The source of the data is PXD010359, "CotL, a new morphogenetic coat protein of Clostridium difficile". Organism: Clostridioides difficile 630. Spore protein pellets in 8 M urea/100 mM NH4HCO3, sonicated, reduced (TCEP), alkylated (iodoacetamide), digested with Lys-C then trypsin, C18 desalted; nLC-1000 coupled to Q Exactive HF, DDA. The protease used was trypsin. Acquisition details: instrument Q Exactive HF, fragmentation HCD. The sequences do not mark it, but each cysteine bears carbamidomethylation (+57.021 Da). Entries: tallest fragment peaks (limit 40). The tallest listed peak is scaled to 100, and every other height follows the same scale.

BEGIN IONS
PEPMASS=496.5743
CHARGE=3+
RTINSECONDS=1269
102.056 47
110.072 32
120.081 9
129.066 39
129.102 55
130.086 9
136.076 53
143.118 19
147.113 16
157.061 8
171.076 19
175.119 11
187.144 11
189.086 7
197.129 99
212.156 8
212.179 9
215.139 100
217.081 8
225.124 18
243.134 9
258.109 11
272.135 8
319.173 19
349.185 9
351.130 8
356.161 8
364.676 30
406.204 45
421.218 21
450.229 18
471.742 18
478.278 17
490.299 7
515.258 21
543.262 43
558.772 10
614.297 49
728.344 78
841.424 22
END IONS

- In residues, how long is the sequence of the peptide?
  It has 14 residues.

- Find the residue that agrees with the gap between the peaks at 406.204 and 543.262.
  The separation is 137.058, consistent with histidine (H) at residue mass 137.059.

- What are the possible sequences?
  1. EIESSTLNAHSSGR [0.99]

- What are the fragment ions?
  - 102.056: a1+
- 110.072: Imm-H
- 171.076: internal-ST-H2O
- 175.119: y1+
- 189.086: internal-ST
- 215.139: a2+
- 217.081: internal-ES
- 225.124: b2-H2O+
- 243.134: b2+
- 272.135: y5++
- 319.173: y3+
- 356.161: y7-NH3++
- 364.676: y7++
- 406.204: y4+
- 421.218: y8++
- 471.742: y9++
- 515.258: y10++
- 543.262: y5+
- 558.772: y11++
- 614.297: y6+
- 728.344: y7+
- 841.424: y8+

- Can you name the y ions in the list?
  y1, y3, y4, y5, y6, y7, y8, y9, y10 and y11.